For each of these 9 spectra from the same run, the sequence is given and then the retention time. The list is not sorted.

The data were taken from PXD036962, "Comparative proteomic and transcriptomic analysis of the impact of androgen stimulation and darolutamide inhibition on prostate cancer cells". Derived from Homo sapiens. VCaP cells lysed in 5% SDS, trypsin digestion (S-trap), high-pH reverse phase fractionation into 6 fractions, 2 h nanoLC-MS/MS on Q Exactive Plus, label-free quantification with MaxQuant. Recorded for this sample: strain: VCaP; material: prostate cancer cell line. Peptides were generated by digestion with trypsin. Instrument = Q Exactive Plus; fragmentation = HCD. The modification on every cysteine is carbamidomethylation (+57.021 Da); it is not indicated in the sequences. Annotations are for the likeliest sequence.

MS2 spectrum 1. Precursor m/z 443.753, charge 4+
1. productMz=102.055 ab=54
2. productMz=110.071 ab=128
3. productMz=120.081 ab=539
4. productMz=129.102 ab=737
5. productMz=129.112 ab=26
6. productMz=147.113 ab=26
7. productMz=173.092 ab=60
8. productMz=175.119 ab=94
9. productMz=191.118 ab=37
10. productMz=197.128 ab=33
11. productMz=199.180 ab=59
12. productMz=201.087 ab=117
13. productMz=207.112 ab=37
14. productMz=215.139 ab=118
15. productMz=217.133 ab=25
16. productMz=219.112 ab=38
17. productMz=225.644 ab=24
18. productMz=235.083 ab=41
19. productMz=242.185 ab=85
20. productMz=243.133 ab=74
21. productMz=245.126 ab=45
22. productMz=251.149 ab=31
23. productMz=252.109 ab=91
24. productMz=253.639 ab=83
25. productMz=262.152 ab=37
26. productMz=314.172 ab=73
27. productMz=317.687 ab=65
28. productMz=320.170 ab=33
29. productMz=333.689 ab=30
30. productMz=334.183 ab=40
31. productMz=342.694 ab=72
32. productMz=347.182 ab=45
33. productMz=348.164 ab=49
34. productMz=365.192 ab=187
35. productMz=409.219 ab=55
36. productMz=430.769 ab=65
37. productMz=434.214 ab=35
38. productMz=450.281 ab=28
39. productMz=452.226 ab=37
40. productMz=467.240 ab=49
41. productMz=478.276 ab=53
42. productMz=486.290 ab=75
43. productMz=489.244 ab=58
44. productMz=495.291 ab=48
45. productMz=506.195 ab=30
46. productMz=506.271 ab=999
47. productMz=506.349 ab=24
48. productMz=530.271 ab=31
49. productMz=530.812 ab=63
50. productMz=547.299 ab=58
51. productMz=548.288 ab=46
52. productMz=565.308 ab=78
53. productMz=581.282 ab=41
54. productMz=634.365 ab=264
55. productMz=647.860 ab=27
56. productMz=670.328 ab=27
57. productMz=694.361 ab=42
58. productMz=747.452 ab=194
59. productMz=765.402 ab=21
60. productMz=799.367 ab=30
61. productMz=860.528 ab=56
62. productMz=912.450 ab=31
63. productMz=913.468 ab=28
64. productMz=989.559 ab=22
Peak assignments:
- immonium E, 102.055
- immonium H, 110.071
- immonium F, 120.081
- immonium R, 129.112
- int. AE-CO, 173.092
- y1, 175.119
- int. FA-CO, 191.118
- int. AE, 201.087
- int. EL-CO, 215.139
- int. FA, 219.112
- int. LK, 242.185
- int. EL, 243.133
- y2-NH3, 245.126
- int. HL, 251.149
- int. NH, 252.109
- y4++, 253.639
- y2, 262.152
- int. AEL, 314.172
- y5++, 317.687
- b3-H2O, 347.182
- b3-NH3, 348.164
- b3, 365.192
- y3, 409.219
- y7++, 430.769
- a4, 450.281
- int. NHLS, 452.226
- b4, 478.276
- y8-H2O++, 486.290
- y4-NH3, 489.244
- y8++, 495.291
- y4, 506.271
- y9++, 530.812
- b5-H2O, 547.299
- b5-NH3, 548.288
- b5, 565.308
- y5, 634.365
- y11++, 647.860
- b6-H2O, 694.361
- y6, 747.452
- b7-H2O, 765.402
- y7, 860.528
- b8, 912.450
Peptide matches:
  LNHLSFAELLKPFSR: 0.99
RT: 80.6 min

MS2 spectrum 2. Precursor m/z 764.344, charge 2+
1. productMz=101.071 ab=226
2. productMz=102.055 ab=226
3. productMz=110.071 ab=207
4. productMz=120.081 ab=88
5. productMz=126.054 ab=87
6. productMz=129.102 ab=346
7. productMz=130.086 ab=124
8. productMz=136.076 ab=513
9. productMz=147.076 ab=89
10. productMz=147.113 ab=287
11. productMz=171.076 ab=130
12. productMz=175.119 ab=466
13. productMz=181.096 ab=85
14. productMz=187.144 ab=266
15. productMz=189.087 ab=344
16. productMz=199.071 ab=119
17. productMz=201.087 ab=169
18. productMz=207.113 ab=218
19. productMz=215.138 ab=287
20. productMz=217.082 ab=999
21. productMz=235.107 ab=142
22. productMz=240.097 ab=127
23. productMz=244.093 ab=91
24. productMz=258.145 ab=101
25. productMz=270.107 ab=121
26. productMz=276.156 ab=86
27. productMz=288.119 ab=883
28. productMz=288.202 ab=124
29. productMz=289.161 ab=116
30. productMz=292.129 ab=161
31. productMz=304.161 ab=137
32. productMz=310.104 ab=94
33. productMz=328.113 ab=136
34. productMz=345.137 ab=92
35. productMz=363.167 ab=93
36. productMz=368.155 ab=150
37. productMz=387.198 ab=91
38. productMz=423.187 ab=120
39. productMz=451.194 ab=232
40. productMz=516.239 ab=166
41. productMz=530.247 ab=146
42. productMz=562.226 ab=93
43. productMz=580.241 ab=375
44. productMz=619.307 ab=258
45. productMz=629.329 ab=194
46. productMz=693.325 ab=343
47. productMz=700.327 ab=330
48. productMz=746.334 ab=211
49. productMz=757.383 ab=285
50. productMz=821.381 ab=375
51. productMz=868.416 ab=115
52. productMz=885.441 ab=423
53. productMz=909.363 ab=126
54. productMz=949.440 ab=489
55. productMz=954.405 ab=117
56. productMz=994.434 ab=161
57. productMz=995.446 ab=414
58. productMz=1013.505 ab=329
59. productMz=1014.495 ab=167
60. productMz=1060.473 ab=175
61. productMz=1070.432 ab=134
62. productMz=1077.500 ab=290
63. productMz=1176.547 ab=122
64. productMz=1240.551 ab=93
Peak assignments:
- immonium Q, 101.071
- immonium E, 102.055
- immonium Y, 136.076
- y1, 175.119
- a2, 189.087
- b2-H2O, 199.071
- int. EA, 201.087
- int. AY-CO, 207.113
- b2, 217.082
- int. AY, 235.107
- b3-H2O, 270.107
- b3, 288.119
- int. YQ, 292.129
- y2, 304.161
- int. AYQ, 363.167
- y3-CH4SO, 387.198
- y3, 451.194
- y4-CH4SO, 516.239
- y8-H2O++, 530.247
- y4-H2O, 562.226
- y4, 580.241
- y5-CH4SO, 629.329
- y5, 693.325
- y6-CH4SO, 757.383
- y6, 821.381
- y7-CH4SO, 885.441
- y7, 949.440
- y8-CH4SO, 1013.505
- b9-NH3, 1060.473
- b9, 1077.500
- y9, 1240.551
Peptide matches:
  SEAYQQQIEM[+15.9949]ER: 0.99
RT: 36.7 min

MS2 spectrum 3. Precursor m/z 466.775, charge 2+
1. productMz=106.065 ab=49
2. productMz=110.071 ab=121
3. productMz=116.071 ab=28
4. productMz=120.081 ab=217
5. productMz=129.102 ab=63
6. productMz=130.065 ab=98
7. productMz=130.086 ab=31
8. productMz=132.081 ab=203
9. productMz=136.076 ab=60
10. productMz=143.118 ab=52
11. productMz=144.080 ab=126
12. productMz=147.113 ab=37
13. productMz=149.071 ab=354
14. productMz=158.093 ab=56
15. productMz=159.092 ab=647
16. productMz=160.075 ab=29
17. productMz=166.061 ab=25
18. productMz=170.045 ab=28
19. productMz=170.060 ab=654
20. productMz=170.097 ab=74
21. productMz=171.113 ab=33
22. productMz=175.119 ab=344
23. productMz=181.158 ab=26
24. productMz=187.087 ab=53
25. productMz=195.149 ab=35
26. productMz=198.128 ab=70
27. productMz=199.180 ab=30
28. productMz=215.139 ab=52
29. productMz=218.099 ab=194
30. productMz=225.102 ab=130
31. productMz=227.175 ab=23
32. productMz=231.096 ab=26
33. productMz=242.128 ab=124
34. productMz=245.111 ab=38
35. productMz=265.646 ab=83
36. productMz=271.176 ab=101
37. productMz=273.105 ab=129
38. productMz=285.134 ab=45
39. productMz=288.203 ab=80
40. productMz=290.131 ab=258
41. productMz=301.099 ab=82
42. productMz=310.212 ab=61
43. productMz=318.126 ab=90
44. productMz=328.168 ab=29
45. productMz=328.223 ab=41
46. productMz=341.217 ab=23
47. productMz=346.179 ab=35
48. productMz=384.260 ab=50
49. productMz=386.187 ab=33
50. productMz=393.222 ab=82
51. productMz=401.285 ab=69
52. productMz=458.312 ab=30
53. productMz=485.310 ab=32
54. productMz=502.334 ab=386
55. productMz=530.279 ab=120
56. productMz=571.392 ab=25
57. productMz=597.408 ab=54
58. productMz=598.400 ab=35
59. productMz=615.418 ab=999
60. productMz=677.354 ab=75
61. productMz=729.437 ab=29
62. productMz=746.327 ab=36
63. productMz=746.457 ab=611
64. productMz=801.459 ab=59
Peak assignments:
- y1-NH3, 158.093
- immonium W, 159.092
- y1, 175.119
- int. LL-CO, 199.180
- int. LT, 215.139
- int. LL, 227.175
- y2-NH3, 271.176
- y2, 288.203
- a2, 290.131
- int. LTL-H2O, 310.212
- b2, 318.126
- int. MLT-H2O, 328.168
- int. LTL, 328.223
- int. MLT, 346.179
- y3-NH3, 384.260
- y3, 401.285
- y4-NH3, 485.310
- y4, 502.334
- y5-H2O, 597.408
- y5, 615.418
- y6-NH3, 729.437
- y6, 746.457
Peptide matches:
  WMLTLLR: 0.99
RT: 82.8 min

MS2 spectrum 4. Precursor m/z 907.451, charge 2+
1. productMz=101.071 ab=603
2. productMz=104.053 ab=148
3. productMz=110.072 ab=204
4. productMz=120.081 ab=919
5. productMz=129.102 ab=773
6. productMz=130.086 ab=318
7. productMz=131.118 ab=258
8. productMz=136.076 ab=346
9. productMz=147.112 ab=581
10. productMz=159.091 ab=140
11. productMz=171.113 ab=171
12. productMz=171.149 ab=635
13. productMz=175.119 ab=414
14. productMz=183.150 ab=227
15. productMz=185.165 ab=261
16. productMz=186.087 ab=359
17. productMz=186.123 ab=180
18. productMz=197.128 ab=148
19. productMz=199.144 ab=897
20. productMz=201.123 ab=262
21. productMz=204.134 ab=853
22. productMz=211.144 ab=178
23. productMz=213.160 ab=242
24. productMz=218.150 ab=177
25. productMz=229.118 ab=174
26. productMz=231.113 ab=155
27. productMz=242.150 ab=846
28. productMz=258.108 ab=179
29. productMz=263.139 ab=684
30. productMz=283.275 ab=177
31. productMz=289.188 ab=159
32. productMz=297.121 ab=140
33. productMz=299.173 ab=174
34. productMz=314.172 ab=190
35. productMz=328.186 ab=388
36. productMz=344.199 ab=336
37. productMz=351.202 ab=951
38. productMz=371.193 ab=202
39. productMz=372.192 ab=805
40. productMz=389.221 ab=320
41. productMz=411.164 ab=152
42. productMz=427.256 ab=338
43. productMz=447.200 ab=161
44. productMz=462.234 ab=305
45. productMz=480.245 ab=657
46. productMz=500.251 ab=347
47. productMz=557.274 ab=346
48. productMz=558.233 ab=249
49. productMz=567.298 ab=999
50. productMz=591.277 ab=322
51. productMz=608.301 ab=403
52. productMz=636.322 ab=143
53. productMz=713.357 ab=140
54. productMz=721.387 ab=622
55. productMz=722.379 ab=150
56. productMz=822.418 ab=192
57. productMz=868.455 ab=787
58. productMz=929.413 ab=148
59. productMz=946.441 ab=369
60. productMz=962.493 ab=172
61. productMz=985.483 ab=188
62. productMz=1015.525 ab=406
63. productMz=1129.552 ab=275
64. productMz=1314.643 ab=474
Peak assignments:
- immonium Q, 101.071
- immonium F, 120.081
- y1-H2O, 129.102
- y1-NH3, 130.086
- y1, 147.112
- int. QG, 186.087
- y2-H2O, 186.123
- y2, 204.134
- a2, 231.113
- int. LQ, 242.150
- int. QE, 258.108
- int. LQG, 299.173
- a3, 344.199
- y3, 351.202
- int. LQE, 371.193
- b3, 372.192
- int. FLQ, 389.221
- int. GQNF, 447.200
- y4-H2O, 462.234
- y4, 480.245
- b4, 500.251
- b5, 557.274
- y5-NH3, 591.277
- y5, 608.301
- y6, 721.387
- y7, 868.455
- b8-NH3, 929.413
- b8, 946.441
- y8, 1015.525
- y11, 1314.643
Peptide matches:
  [-17.0265]-QFLQGQNFFLQEFGK: 0.99
RT: 103.1 min

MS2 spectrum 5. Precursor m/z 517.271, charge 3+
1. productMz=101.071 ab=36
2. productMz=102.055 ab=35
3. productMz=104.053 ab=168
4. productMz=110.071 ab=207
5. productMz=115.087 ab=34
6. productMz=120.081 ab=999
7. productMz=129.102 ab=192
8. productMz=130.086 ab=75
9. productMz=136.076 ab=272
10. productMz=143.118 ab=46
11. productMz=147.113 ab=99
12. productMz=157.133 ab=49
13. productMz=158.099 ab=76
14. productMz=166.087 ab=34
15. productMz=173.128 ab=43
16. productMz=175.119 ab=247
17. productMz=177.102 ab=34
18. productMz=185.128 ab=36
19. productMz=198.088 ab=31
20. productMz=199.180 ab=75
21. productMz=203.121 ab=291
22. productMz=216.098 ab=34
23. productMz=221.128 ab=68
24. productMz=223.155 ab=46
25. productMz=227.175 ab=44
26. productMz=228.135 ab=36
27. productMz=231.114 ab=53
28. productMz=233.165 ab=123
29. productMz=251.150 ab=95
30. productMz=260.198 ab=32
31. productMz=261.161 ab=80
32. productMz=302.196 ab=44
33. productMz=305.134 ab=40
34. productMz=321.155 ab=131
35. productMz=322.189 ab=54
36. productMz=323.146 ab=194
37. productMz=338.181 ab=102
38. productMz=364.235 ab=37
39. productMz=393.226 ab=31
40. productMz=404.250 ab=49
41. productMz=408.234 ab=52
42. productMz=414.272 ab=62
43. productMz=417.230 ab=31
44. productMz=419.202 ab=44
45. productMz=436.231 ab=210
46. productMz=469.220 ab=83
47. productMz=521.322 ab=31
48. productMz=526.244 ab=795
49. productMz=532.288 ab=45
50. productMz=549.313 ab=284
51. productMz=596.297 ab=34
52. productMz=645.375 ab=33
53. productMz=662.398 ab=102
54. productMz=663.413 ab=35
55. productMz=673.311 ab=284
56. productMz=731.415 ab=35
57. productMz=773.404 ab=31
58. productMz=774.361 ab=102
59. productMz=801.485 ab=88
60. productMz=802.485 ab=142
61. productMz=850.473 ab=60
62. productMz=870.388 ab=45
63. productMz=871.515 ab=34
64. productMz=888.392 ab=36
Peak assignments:
- immonium M, 104.053
- immonium H, 110.071
- immonium F, 120.081
- immonium Y, 136.076
- y1, 175.119
- int. NT-H2O, 198.088
- int. LL-CO, 199.180
- int. NT, 216.098
- int. HL-CO, 223.155
- int. LL, 227.175
- int. LN, 228.135
- int. HL, 251.150
- b3-H2O, 305.134
- y2-NH3, 321.155
- b3, 323.146
- y2, 338.181
- int. HLL, 364.235
- a4, 408.234
- b4-NH3, 419.202
- b4, 436.231
- y3, 469.220
- a5, 521.322
- y4, 526.244
- b5-NH3, 532.288
- b5, 549.313
- b6-NH3, 645.375
- b6, 662.398
- y5, 673.311
- y6, 774.361
- y7-H2O, 870.388
Peptide matches:
  ANHLLLNTFGMYR: 0.99
RT: 68.0 min

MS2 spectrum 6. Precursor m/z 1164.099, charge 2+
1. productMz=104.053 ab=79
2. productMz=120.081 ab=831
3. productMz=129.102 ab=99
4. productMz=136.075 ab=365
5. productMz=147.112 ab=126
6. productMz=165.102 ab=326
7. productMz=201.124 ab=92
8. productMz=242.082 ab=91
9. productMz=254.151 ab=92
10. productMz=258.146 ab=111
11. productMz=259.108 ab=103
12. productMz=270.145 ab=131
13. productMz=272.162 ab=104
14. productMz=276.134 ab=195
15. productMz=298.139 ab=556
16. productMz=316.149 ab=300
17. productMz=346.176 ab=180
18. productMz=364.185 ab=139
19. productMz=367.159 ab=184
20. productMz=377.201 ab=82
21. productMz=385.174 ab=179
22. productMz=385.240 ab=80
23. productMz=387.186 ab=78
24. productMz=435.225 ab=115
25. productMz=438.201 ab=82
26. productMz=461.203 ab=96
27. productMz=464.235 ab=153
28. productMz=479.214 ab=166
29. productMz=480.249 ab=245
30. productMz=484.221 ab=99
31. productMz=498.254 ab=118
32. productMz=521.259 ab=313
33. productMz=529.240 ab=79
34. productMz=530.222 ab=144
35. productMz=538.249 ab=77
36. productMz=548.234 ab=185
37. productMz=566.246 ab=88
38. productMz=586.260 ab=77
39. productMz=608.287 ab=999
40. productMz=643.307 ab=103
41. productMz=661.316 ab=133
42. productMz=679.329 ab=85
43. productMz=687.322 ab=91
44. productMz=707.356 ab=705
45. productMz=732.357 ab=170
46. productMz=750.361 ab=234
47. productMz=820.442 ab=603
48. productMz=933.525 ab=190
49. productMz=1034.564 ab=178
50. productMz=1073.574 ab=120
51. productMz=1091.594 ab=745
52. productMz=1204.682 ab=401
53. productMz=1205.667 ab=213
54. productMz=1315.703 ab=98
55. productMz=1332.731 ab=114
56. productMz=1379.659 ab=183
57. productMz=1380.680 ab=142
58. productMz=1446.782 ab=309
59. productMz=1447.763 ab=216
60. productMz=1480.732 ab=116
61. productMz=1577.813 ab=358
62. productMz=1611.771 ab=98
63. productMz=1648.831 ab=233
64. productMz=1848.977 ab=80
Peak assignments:
- immonium M, 104.053
- y1-H2O, 129.102
- immonium Y, 136.075
- y1, 147.112
- int. SI, 201.124
- int. SLA-H2O, 254.151
- y2-H2O, 258.146
- int. SLA, 272.162
- b3-H2O, 298.139
- b3, 316.149
- int. SIY-H2O, 346.176
- int. SIY, 364.185
- y3, 377.201
- int. YSLA, 435.225
- b4-H2O, 461.203
- y4, 464.235
- b4, 479.214
- y5, 521.259
- a5, 538.249
- b5-H2O, 548.234
- b5, 566.246
- y6, 608.287
- b6-H2O, 661.316
- b6, 679.329
- y7, 707.356
- b7-H2O, 732.357
- b7, 750.361
- y8, 820.442
- y9, 933.525
- y10, 1034.564
- y11-H2O, 1073.574
- y11, 1091.594
- y12, 1204.682
- y13-NH3, 1315.703
- y13, 1332.731
- y14, 1446.782
- y15, 1577.813
- y16, 1648.831
- y18, 1848.977
Peptide matches:
  DSIYSLAMNQLGTIIVSGSTEK: 0.99
RT: 102.6 min

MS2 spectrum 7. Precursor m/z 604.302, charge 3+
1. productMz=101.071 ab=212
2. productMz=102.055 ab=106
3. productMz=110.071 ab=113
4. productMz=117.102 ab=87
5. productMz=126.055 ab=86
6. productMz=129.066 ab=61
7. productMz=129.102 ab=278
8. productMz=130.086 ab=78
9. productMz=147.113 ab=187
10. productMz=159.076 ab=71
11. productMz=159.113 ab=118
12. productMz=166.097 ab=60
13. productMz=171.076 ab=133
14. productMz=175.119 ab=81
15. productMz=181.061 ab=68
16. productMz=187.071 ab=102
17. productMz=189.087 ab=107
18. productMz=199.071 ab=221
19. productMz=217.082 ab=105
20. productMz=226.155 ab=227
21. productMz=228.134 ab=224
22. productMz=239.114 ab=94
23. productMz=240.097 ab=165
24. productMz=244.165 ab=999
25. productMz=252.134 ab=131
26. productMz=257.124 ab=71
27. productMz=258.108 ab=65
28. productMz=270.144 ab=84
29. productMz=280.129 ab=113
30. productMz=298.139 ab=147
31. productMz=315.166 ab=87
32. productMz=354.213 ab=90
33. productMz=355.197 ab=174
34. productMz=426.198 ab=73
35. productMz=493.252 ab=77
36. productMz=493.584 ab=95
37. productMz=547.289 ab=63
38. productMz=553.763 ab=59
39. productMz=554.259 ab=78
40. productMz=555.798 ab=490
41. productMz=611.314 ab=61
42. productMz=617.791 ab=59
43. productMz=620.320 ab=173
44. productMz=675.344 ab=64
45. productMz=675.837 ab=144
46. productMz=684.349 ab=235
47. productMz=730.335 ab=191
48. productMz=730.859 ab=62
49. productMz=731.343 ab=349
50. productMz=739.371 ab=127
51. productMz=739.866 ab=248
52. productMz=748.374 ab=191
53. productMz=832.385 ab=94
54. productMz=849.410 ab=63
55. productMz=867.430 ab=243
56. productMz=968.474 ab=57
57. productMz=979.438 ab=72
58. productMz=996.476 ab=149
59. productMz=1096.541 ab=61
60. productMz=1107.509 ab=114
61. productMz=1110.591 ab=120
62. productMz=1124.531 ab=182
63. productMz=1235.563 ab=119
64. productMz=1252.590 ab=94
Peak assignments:
- immonium Q, 101.071
- a1, 102.055
- y1-H2O, 129.102
- y1-NH3, 130.086
- y1, 147.113
- a2, 189.087
- b2-H2O, 199.071
- b2, 217.082
- y2-H2O, 226.155
- int. VQ, 228.134
- int. QE-H2O, 240.097
- y2, 244.165
- int. QQ, 257.124
- int. QE, 258.108
- b3-H2O, 298.139
- int. SVQ, 315.166
- y3-H2O, 354.213
- y3-NH3, 355.197
- b4-H2O, 426.198
- y9-NH3++, 547.289
- b5-H2O, 554.259
- y9++, 555.798
- y10-H2O++, 611.314
- y10++, 620.320
- y11-H2O++, 675.344
- y11-NH3++, 675.837
- y11++, 684.349
- y12-H2O++, 739.371
- y12-NH3++, 739.866
- y12++, 748.374
- y9, 1110.591
Peptide matches:
  ESVQQEPEREQVQPK: 0.99
RT: 24.3 min

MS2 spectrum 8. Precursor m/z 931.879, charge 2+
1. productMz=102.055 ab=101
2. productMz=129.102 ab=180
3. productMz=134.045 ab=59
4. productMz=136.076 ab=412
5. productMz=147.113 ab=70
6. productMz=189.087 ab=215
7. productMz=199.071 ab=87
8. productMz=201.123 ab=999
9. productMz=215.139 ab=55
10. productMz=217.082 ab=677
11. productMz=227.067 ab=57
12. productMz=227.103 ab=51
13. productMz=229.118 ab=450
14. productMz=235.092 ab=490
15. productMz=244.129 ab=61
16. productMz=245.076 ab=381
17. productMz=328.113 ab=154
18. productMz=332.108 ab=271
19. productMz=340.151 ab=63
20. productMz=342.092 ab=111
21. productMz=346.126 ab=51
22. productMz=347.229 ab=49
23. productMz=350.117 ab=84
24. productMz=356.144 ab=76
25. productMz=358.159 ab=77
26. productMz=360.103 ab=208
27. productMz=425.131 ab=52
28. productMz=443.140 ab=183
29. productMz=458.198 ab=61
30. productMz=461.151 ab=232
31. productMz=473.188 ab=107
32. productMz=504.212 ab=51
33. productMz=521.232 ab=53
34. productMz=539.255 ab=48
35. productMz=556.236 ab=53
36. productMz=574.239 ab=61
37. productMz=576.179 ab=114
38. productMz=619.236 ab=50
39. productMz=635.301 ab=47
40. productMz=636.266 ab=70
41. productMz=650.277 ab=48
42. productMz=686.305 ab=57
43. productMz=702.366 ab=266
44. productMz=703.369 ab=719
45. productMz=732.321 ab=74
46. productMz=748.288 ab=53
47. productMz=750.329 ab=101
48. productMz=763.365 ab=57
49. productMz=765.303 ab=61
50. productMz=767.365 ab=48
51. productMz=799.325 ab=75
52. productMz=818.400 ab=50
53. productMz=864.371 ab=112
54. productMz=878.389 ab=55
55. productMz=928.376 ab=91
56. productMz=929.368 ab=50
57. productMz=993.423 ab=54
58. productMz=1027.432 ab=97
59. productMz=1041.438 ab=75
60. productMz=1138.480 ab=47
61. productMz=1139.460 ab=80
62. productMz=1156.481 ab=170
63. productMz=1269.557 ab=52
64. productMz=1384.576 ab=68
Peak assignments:
- immonium E, 102.055
- y1, 134.045
- immonium Y, 136.076
- a2, 201.123
- y2-H2O, 217.082
- int. DE-H2O, 227.067
- b2, 229.118
- y2, 235.092
- int. DK, 244.129
- int. DE, 245.076
- int. EDT-H2O, 328.113
- y3-H2O, 332.108
- int. ELD-H2O, 340.151
- int. DED-H2O, 342.092
- int. EDT, 346.126
- y3, 350.117
- int. ELD, 358.159
- int. DED, 360.103
- y4-H2O, 461.151
- int. LDED, 473.188
- int. KDNY, 521.232
- y5-H2O, 576.179
- b5, 635.301
- b6-H2O, 732.321
- b6, 750.329
- b7, 864.371
- b8, 1027.432
- b9-H2O, 1138.480
- b9-NH3, 1139.460
- b9, 1156.481
- b10, 1269.557
- b11, 1384.576
Peptide matches:
  DIYDKDNYELDEDTD: 0.99
RT: 51.2 min

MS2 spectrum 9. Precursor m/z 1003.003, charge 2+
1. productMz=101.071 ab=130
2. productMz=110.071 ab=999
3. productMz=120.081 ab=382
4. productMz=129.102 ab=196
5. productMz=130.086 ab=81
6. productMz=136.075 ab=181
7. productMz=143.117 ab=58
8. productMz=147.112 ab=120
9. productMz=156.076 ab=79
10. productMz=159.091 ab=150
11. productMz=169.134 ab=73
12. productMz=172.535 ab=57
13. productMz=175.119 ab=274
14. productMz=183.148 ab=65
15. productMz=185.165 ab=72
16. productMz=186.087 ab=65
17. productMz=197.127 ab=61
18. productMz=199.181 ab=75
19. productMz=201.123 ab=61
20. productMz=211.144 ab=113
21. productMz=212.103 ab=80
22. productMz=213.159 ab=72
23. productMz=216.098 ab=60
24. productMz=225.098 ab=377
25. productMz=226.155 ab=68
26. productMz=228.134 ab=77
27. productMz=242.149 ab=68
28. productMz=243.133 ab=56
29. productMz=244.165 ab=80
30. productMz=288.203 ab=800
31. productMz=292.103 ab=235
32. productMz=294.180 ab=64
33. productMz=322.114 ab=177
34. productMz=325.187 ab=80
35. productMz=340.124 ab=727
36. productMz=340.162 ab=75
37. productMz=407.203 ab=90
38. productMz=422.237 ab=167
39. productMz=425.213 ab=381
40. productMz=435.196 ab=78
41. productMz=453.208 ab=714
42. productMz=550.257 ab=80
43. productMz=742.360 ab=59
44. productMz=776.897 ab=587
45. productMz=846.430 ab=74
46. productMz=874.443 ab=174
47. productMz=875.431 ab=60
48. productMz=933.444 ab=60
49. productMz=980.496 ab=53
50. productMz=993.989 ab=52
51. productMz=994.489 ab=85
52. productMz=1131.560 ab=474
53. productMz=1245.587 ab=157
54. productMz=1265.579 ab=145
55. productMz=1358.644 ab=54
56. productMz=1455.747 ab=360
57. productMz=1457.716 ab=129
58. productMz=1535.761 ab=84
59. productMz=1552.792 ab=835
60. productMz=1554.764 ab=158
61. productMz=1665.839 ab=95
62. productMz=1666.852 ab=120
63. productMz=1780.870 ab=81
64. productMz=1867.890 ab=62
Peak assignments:
- immonium H, 110.071
- immonium W, 159.091
- y1, 175.119
- int. LP-CO, 183.148
- int. LP, 211.144
- int. NP, 212.103
- b2, 225.098
- int. LN, 228.134
- y2, 288.203
- b3-H2O, 322.114
- int. PLN, 325.187
- b3, 340.124
- int. PPLN, 422.237
- a4, 425.213
- b4-H2O, 435.196
- b4, 453.208
- b5, 550.257
- y13++, 776.897
- y6, 846.430
- b8, 874.443
- y7, 933.444
- p-H2O++, 993.989
- p-NH3++, 994.489
- y9, 1131.560
- y10, 1245.587
- y12, 1455.747
- y13-NH3, 1535.761
- y13, 1552.792
- y15, 1780.870
Peptide matches:
  HSDLPPLNPTSWWADLR: 0.99
RT: 88.4 min